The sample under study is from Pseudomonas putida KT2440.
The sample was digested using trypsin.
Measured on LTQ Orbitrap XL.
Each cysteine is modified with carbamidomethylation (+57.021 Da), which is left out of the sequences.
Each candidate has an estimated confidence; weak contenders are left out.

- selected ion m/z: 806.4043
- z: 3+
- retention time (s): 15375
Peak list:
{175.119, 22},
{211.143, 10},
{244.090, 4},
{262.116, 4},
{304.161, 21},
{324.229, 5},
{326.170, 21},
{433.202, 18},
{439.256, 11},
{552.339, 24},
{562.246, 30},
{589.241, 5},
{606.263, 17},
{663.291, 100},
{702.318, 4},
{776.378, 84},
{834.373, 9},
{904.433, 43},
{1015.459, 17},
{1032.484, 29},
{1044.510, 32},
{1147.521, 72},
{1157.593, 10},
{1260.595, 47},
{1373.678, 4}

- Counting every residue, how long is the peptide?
  A total of 20 residues.

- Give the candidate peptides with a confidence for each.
  ASFNWIDPLLLDQQLTEEER 0.99

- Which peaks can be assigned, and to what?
  175.119 = y1, 304.161 = y2, 433.202 = y3, 562.246 = y4, 663.291 = y5, 776.378 = y6, 904.433 = y7, 1032.484 = y8, 1147.521 = y9, 1260.595 = y10, 1373.678 = y11, 606.263 = b5, 834.373 = b7, 1044.510 = b9, 1157.593 = b10, 1015.459 = y8-NH3, 589.241 = b5-NH3, 702.318 = b6-NH3, 211.143 = int(PL), 244.090 = int(DQ), 262.116 = int(FN), 324.229 = int(PLL), 326.170 = int(IDP), 439.256 = int(IDPL), 552.339 = int(PLLLD)

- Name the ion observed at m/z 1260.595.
  The peak at m/z 1260.595 is y10: the last 10 residues (LDQQLTEEER), charge 1+.

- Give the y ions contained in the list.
  y1, y2, y3, y4, y5, y6, y7, y8, y9, y10 and y11.

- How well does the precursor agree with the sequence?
  Error in ppm: 0.0 (calculated m/z 806.4043).

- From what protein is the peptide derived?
  glutaryl-CoA dehydrogenase (ETF) (gcdH, Q88RH2), residues 5 to 24.